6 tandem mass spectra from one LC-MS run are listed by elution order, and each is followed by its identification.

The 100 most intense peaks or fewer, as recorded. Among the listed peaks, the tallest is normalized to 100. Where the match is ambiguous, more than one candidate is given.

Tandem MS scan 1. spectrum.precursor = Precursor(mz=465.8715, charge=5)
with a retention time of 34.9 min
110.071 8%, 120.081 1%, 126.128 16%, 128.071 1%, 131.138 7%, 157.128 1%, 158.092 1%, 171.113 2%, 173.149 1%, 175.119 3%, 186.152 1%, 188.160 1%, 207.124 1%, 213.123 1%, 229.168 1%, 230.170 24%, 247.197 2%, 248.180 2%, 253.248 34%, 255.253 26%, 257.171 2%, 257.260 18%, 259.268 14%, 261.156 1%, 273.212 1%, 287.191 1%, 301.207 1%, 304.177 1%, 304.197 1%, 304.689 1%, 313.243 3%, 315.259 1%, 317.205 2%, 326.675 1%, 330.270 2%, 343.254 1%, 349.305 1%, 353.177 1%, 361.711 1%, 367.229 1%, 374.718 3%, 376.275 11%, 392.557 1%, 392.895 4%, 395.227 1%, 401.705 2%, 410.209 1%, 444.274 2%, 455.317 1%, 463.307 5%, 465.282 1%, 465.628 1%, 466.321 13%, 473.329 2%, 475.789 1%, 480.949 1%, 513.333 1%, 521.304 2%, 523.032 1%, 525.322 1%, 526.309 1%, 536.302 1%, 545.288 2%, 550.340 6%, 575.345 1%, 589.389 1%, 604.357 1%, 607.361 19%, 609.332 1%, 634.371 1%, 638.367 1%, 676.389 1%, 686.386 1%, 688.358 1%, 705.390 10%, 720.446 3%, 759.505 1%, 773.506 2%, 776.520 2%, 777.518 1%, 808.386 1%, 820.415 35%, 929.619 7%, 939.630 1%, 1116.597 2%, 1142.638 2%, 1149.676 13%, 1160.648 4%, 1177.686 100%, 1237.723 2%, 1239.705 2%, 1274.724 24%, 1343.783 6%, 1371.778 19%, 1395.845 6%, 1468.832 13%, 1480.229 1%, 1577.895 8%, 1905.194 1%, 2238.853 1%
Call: [TMT6plex]-FRGDDK[TMT6plex]PPPHLGSSK[TMT6plex]
Reliability: 99%
Other candidates: none
Modifications: a TMT 6/10/11-plex tag on the N-terminus, a TMT 6/10/11-plex tag on K6 and a TMT 6/10/11-plex tag on K15
Intensity explained: 40%
Bond coverage: 10 of 14
Precursor neutral mass: 2324.321 Da
Labelled peaks:
- y1, 376.275
- y2, 463.307
- y3, 550.340
- y4, 607.361
- y5, 720.446
- y8 2+, 526.309
- b4, 705.390
- b5, 820.415
- b7, 1274.724
- b8, 1371.778
- b8 2+, 686.386
- b9, 1468.832
- b4-NH3, 688.358
- b5-H2O 2+, 401.705
- b6-NH3, 1160.648
- a8, 1343.783
- int. LG, 171.113
- int. K[TMT6plex]P, 455.317
- H immonium, 110.071
- F immonium, 120.081
- whole tag, 230.170
- reporter, 126.128
- reporter, 131.138

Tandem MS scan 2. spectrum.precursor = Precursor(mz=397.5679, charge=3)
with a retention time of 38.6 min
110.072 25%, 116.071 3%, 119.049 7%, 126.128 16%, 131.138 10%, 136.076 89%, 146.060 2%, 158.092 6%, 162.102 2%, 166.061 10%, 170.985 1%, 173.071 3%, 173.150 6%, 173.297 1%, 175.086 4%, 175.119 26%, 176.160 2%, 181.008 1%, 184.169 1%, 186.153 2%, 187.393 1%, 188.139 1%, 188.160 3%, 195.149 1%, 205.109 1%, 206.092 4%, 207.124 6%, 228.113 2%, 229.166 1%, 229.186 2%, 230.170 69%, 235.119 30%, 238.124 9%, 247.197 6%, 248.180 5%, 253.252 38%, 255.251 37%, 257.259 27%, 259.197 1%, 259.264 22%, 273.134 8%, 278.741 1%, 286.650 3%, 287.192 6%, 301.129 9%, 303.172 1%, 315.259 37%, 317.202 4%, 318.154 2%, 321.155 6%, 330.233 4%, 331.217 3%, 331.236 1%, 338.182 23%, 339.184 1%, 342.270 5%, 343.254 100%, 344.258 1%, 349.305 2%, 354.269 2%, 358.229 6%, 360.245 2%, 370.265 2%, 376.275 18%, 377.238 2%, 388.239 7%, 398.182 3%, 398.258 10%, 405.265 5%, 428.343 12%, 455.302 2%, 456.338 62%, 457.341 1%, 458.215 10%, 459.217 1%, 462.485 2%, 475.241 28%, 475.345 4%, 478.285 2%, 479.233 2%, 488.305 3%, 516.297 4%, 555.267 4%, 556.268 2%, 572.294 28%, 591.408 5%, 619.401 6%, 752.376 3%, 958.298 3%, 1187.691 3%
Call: [TMT6plex]-LLYPHYR
Reliability: 99%
Other candidates: none
Modifications: a TMT 6/10/11-plex tag on the N-terminus
Intensity explained: 67%
Bond coverage: 6 of 6
Precursor neutral mass: 1189.682 Da
Labelled peaks:
- y1, 175.119
- y2, 338.182
- y3, 475.241
- y3 2+, 238.124
- y4, 572.294
- y4 2+, 286.650
- b1, 343.254
- b2, 456.338
- b3, 619.401
- y1-NH3, 158.092
- y2-NH3, 321.155
- y3-NH3, 458.215
- y4-NH3, 555.267
- a1, 315.259
- a2, 428.343
- a3, 591.408
- int. PH-CO, 207.124
- int. PH, 235.119
- int. HY-CO, 273.134
- int. HY, 301.129
- int. YPH, 398.182
- H immonium, 110.072
- Y immonium, 136.076
- whole tag, 230.170
- reporter, 126.128
- reporter, 131.138
- y2 13C, 339.184
- b1 13C, 344.258
- b2 13C, 457.341
- y3-NH3 13C, 459.217
- y4-NH3 13C, 556.268

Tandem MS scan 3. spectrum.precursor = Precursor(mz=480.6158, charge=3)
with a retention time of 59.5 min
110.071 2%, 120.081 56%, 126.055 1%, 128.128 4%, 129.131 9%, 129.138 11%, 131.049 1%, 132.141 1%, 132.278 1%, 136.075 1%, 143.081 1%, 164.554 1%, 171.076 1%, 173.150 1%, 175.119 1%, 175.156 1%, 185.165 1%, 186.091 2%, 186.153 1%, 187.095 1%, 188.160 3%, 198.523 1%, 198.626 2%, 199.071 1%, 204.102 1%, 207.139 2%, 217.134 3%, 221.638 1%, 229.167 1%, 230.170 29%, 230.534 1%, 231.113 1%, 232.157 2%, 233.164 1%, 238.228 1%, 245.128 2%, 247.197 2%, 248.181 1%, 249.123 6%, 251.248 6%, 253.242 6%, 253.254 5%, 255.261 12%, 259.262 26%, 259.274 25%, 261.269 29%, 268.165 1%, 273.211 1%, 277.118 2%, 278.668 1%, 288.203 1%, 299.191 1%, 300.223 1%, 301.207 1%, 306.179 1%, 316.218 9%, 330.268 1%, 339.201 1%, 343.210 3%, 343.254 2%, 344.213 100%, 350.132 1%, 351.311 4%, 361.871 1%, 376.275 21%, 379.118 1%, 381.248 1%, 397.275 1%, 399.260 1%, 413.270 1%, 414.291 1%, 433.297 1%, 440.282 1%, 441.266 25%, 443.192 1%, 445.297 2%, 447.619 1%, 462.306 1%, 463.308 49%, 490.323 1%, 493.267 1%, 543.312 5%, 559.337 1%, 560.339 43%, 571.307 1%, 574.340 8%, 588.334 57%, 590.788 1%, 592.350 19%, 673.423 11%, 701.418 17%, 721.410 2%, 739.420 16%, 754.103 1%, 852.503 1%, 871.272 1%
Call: [TMT6plex]-DRSIFESK[TMT6plex]
Reliability: 98%
Other candidates: none
Modifications: a TMT 6/10/11-plex tag on the N-terminus and a TMT 6/10/11-plex tag on K8
Intensity explained: 54%
Bond coverage: 5 of 7
Protein match: AAA+ ATPase domain-containing protein (KIW84_035798, A0A9D4Y7R8)
Position in protein: 88-95
Precursor neutral mass: 1438.826 Da
Labelled peaks:
- y1, 376.275
- y2, 463.308
- y2 2+, 232.157
- y3, 592.350
- y4, 739.420
- y5, 852.503
- b3, 588.334
- b4, 701.418
- y2-H2O, 445.297
- y3-H2O, 574.340
- y4-H2O, 721.410
- b3-NH3, 571.307
- a3, 560.339
- a4, 673.423
- int. FE-CO, 249.123
- int. FE, 277.118
- F immonium, 120.081
- whole tag, 230.170
- reporter, 128.128
- reporter, 129.131
- reporter, 129.138

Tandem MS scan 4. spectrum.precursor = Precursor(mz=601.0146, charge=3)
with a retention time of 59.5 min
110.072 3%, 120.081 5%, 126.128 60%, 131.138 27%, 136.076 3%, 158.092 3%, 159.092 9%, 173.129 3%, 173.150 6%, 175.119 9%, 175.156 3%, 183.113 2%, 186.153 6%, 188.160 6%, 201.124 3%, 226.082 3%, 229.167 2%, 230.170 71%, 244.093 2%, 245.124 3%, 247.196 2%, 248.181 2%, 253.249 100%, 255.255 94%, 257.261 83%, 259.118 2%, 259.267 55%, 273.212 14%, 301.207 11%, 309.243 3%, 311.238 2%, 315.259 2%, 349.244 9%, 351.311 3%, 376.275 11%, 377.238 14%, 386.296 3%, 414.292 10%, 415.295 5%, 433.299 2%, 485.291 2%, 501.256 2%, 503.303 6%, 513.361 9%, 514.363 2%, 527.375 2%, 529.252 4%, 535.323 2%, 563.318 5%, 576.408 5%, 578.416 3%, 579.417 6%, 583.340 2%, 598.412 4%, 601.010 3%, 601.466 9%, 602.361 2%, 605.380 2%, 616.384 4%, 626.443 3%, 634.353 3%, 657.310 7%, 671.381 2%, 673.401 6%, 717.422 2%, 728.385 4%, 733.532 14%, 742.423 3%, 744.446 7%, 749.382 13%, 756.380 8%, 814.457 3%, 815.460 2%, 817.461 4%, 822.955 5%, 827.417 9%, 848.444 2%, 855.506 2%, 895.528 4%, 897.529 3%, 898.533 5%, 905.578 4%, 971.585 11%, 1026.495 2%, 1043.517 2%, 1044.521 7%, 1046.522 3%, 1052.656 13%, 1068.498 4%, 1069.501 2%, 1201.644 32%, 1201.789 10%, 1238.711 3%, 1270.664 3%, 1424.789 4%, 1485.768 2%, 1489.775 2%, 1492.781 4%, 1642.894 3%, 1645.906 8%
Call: [TMT6plex]-FWADFGDK[TMT6plex]K[TMT6plex]
Reliability: 90%
Other candidates: none
Modifications: a TMT 6/10/11-plex tag on the N-terminus, a TMT 6/10/11-plex tag on K8 and a TMT 6/10/11-plex tag on K9
Intensity explained: 29%
Bond coverage: 7 of 8
Precursor neutral mass: 1800.022 Da
Labelled peaks:
- y1, 376.275
- y2, 733.532
- y4, 905.578
- y5, 1052.656
- y7, 1238.711
- y8, 1424.789
- b1, 377.238
- b2, 563.318
- b3, 634.353
- b4, 749.382
- b7, 1068.498
- a1, 349.244
- a2, 535.323
- precursor 3+, 601.010
- F immonium, 120.081
- W immonium, 159.092
- whole tag, 230.170
- reporter, 126.128
- reporter, 131.138
- b7 13C, 1069.501

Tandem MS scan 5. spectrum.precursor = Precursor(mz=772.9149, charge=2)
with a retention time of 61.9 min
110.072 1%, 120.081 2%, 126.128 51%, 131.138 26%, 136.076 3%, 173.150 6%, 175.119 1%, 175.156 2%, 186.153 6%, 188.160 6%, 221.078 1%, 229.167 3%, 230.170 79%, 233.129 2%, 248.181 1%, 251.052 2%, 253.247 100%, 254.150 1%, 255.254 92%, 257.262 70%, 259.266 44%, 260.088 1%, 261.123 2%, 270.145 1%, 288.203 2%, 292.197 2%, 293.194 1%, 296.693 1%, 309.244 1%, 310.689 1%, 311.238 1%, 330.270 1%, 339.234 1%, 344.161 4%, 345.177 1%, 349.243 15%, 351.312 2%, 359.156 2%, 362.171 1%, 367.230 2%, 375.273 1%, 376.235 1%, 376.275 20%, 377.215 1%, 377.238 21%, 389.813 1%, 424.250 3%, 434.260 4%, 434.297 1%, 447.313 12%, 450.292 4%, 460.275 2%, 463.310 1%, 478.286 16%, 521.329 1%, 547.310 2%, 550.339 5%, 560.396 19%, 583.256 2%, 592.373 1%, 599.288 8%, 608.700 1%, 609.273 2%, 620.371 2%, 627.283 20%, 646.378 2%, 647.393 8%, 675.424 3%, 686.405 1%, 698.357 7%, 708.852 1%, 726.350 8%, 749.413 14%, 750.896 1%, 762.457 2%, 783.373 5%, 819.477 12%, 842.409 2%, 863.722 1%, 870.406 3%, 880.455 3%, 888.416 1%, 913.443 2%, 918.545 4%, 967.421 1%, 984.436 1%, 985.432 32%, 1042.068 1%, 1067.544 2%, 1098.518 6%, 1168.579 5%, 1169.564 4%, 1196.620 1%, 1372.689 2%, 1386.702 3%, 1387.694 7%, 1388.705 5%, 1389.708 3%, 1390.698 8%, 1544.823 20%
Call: [+229.1629]-FTC[+45.9877]VGSDLAK[+229.1629]
Reliability: 90%
Other candidates: none
Protein match: DUF985 domain-containing protein (KIW84_040664, A0A9D4X603)
Position in protein: 96-105
Precursor neutral mass: 1543.815 Da
Labelled peaks:
- y1, 376.275
- y2, 447.313
- y3, 560.396
- y4, 675.424
- y5, 762.457
- y6, 819.477
- y7, 918.545
- y8, 1067.544
- b1, 377.238
- b2, 478.286
- b3, 627.283
- b4, 726.350
- b5, 783.373
- b6, 870.406
- b7, 985.432
- b8, 1098.518
- b2-H2O, 460.275
- b3-H2O, 609.273
- b7-H2O, 967.421
- a1, 349.243
- a2, 450.292
- a3, 599.288
- a4, 698.357
- a6, 842.409
- precursor, 1544.823
- int. GSD, 260.088
- int. VGSD, 359.156
- F immonium, 120.081
- whole tag, 230.170
- reporter, 126.128
- reporter, 131.138

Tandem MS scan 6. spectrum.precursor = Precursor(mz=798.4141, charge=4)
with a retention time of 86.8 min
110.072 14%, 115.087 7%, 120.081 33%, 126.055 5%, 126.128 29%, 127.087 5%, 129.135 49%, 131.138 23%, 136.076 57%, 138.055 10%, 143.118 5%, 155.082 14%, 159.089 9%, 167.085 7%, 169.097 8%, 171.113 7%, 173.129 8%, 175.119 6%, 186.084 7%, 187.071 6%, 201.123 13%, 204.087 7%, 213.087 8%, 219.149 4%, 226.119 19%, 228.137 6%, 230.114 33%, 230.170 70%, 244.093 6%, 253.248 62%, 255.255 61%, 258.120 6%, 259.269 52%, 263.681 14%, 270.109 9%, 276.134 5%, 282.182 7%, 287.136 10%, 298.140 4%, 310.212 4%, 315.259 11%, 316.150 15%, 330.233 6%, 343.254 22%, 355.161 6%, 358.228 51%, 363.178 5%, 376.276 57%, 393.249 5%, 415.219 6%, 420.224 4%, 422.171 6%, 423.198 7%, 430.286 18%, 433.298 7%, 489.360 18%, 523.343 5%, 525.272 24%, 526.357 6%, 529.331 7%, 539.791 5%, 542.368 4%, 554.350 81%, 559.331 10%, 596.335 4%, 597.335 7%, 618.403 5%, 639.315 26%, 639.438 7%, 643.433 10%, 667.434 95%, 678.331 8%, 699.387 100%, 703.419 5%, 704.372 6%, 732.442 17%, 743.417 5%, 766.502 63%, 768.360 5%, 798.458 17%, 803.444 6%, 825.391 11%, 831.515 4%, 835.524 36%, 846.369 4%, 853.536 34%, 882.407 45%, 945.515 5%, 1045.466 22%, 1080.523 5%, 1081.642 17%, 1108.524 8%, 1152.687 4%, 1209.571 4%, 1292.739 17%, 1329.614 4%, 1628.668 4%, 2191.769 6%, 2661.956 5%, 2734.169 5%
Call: [+229.1629]-QPVIVSLDATGLQFYAGGVYGGENC[+45.9877]K[+229.1629]
Reliability: 90%
Other candidates: none
Protein match: Uncharacterized protein (KIW84_071809, A0A9D4VK09)
Position in protein: 263-288
Precursor neutral mass: 3189.627 Da
Labelled peaks:
- y1, 376.276
- y2, 525.272
- y3, 639.315
- y4, 768.360
- y6, 882.407
- y7, 1045.466
- y11, 1329.614
- b1, 358.228
- b3, 554.350
- b4, 667.434
- b5, 766.502
- b6, 853.536
- b8, 1081.642
- b9, 1152.687
- b6-H2O, 835.524
- b11-H2O, 1292.739
- a1, 330.233
- a3, 526.357
- a4, 639.438
- int. GL-CO, 143.118
- int. GL, 171.113
- int. SL-CO, 173.129
- int. DA, 187.071
- int. SL, 201.123
- int. ATG, 230.114
- int. EN, 244.093
- int. QF, 276.134
- int. SLD-H2O, 298.140
- int. PVI, 310.212
- int. SLD, 316.150
- int. VSLD, 415.219
- F immonium, 120.081
- Y immonium, 136.076
- whole tag, 230.170
- reporter, 126.128
- reporter, 129.135
- reporter, 131.138

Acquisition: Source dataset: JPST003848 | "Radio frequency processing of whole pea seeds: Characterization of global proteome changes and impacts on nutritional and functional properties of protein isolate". Sample: Lathyrus oleraceus subsp. oleraceus. Recorded for this sample: material: seed protein isolate. The digestion used trypsin. Acquisition instrument: Q Exactive.